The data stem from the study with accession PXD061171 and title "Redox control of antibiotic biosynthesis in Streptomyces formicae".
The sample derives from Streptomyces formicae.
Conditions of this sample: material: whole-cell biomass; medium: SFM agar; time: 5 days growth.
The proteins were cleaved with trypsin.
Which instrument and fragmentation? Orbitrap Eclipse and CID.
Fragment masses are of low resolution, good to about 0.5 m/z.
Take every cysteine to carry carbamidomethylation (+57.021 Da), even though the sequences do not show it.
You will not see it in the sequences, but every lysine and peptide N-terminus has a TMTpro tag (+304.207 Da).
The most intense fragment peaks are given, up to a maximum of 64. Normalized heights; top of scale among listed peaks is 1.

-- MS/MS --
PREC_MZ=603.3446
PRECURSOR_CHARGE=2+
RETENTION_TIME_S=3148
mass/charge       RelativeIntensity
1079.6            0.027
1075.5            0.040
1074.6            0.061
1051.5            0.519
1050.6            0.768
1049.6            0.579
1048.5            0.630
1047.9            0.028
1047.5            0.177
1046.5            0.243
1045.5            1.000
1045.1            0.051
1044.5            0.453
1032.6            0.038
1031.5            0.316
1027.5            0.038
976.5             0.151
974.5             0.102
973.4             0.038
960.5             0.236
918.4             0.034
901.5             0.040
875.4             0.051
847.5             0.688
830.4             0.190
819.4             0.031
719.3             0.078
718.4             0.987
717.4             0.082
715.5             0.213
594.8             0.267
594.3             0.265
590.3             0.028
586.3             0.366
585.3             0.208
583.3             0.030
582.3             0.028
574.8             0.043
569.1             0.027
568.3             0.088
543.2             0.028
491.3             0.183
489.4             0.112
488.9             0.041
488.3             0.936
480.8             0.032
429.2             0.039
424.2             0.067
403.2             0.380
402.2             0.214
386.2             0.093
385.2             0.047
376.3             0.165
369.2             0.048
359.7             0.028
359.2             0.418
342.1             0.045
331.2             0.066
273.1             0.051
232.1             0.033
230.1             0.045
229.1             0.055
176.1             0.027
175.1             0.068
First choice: ALNDELAR - 0.85
PTMs: only the fixed ones
Chemical formula: C45[13C]7H89N13[15N]2O17
Calculated monoisotopic mass: 1204.6736 Da
Intensity explained: 42%
Bonds covered: 6 of 7
Neutral mass: 1204.675 Da
Residues whose order the peaks leave open: N3-D4
Matched peaks: y1 175.1; y3 359.2; y4 488.3; y6 717.4; y7 830.4; b1 376.3; b2 489.4; b4 718.4; b5 847.5; b6 960.5; b7 1031.5; y2-NH3 229.1; y3-NH3 342.1; b3-NH3 586.3; a5 819.4; b3-H2O or y5-H2O 585.3; parent-H2O++ 594.3; b4 M+1 719.3; b7 M+1 1032.6